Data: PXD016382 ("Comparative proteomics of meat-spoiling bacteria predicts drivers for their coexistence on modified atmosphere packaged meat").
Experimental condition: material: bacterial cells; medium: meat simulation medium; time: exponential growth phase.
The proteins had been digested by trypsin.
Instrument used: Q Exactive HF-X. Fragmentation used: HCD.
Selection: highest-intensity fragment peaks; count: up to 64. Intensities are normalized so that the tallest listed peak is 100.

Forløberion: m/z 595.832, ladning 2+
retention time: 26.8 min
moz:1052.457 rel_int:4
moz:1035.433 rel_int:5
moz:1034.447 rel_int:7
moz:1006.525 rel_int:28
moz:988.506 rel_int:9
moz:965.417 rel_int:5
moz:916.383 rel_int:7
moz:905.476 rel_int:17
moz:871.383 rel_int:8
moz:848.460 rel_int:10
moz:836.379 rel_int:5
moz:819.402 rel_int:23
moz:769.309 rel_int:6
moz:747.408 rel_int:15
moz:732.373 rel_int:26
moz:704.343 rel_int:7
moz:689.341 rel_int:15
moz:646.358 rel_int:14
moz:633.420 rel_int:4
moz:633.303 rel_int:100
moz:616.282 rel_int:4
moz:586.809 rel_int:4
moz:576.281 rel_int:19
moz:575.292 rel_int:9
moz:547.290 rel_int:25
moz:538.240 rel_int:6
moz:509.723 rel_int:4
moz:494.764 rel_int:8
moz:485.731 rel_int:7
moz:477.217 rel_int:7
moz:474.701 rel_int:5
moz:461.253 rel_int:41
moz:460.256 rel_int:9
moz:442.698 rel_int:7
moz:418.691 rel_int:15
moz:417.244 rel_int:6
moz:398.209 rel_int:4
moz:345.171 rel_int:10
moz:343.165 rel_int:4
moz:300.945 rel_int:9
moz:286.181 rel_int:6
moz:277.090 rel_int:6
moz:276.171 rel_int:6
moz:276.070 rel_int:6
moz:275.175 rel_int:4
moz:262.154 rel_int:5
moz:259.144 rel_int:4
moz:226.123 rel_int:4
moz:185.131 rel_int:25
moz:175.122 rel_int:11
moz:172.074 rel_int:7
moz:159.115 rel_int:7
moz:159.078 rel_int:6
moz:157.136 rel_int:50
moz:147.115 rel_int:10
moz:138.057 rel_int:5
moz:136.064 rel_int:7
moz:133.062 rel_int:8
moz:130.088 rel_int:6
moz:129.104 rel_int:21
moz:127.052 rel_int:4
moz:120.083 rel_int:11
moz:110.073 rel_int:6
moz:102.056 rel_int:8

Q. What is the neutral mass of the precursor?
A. The neutral mass is 1189.649 Da, from (m/z − 1.00728) × 2.

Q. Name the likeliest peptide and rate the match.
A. AITGTTVSGQQK (near certain)

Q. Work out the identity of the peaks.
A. 129.104 [y1-H2O]; 130.088 [y1-NH3]; 147.115 [y1]; 157.136 [a2]; 185.131 [b2]; 275.175 [y2]; 286.181 [b3]; 460.256 [y4]; 494.764 [y10-H2O²⁺]; 547.290 [y5]; 646.358 [y6]; 747.408 [y7]; 848.460 [y8]; 905.476 [y9]; 988.506 [y10-H2O]; 1006.525 [y10]

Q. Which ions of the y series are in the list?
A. y1, y2, y4, y5, y6, y7, y8, y9 and y10.